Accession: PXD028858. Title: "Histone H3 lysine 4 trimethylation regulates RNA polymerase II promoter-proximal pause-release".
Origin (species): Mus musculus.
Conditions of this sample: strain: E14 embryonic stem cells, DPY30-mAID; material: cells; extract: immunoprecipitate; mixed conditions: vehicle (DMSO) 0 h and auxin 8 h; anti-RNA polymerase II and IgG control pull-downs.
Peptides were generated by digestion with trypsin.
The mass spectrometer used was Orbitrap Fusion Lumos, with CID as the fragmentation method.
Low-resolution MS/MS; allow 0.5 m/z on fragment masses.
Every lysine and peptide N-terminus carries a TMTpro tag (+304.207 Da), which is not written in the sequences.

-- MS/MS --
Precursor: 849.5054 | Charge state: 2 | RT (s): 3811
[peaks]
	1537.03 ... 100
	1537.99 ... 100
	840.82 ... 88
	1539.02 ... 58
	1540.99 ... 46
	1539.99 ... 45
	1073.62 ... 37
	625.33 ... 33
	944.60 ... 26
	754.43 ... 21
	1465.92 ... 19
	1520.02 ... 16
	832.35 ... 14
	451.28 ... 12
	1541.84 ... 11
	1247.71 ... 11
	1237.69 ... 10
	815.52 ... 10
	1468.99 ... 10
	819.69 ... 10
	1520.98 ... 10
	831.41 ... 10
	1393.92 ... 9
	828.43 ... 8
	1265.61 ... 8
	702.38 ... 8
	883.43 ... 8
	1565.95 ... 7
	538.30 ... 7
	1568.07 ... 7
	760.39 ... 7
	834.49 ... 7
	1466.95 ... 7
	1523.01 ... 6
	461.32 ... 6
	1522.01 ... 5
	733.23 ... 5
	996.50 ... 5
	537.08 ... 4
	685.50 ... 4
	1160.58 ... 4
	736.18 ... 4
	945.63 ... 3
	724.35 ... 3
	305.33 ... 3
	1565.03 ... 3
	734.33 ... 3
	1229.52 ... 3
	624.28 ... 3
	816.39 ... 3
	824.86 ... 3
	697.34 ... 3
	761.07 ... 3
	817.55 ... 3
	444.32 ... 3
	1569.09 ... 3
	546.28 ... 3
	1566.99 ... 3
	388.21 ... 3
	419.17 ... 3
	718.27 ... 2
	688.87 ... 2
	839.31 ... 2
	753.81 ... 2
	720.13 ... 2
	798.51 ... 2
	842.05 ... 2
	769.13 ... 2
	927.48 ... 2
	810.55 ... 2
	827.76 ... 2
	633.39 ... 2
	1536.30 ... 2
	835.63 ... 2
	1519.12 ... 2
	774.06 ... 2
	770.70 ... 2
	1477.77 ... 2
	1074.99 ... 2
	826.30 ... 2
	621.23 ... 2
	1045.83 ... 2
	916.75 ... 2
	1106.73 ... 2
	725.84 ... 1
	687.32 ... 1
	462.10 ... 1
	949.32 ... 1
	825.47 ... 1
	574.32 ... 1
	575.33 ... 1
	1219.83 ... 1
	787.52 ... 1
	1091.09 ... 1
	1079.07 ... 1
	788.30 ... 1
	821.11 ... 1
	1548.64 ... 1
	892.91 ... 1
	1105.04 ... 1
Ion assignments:
451.28  y1
461.32  b1
538.30  y2
625.33  y3
685.50  b3-NH3
702.38  b3
754.43  y4
798.51  b4-NH3
815.52  b4
816.39  b4 iso1
840.82  precursor-H2O++
883.43  y5
927.48  b5-NH3
944.60  b5
945.63  b5 iso1
996.50  y6
1073.62  b6
1160.58  b7
1237.69  y8
1247.71  b8
Best match: RLQIEESSK (confident)
PTMs: only the fixed ones | Elemental formula: C61[13C]14H130N16[15N]4O23 | Monoisotopic mass: 1696.9969 Da | Precursor error: -0.4 ppm | Explained intensity: 32% | Backbone bonds with an ion: 7 of 8 | Precursor neutral mass: 1696.996 Da | Stretches of unproven order: L2-Q3